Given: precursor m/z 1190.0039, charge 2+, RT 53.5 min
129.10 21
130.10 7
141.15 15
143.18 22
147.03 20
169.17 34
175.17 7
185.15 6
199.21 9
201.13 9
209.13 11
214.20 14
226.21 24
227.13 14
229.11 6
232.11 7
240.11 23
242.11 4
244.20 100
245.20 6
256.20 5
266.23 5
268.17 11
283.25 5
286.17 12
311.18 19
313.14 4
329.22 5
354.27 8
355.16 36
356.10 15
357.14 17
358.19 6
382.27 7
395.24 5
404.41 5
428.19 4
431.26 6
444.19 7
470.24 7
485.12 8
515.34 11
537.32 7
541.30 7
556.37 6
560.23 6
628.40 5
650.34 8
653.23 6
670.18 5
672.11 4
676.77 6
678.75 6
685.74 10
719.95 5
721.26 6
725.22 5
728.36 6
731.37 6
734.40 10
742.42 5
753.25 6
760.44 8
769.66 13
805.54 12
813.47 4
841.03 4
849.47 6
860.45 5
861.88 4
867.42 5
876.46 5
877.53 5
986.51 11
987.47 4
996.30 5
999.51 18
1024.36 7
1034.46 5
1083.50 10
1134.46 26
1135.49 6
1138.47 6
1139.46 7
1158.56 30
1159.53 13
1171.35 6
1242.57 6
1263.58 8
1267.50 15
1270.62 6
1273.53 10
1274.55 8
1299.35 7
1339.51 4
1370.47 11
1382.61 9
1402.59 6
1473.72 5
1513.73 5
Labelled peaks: 147.03 = y1, 244.20 = y2, 395.24 = y3, 537.32 = y5, 650.34 = y6, 721.26 = y7, 849.47 = y8, 1138.47 = y10, 1267.50 = y11, 1382.61 = y12, 1513.73 = y13, 999.51 = y17²⁺, 1083.50 = y19²⁺, 143.18 = b2, 214.20 = b3, 311.18 = b4, 382.27 = b5, 129.10 = y1-H2O, 226.21 = y2-H2O, 283.25 = a4, 354.27 = a5
Peptide candidates:
* AAAPAPEEEMDEC(cam)EQALAAEPK plus a sodium ion in place of a proton (+21.982 Da), site not determined (90%)
Source protein: Elongation factor 1-gamma (EEF1G, P26641); Position in protein: 254-275; Species: Homo sapiens

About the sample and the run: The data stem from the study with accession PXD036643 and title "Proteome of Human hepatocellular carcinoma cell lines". The biological material was derived from Homo sapiens. Sample details: run type: fraction series; strain: HCCLM3; material: cultured cells; health: hepatocellular carcinoma; medium: DMEM with 10% fetal bovine serum; extract: whole-cell lysate tryptic peptides, high-pH reversed-phase fractionated; fraction: 1. The proteins had been digested by trypsin. Fragmentation by HCD; spectra measured on Q Exactive HF. Low-resolution MS/MS; allow 0.5 m/z on fragment masses.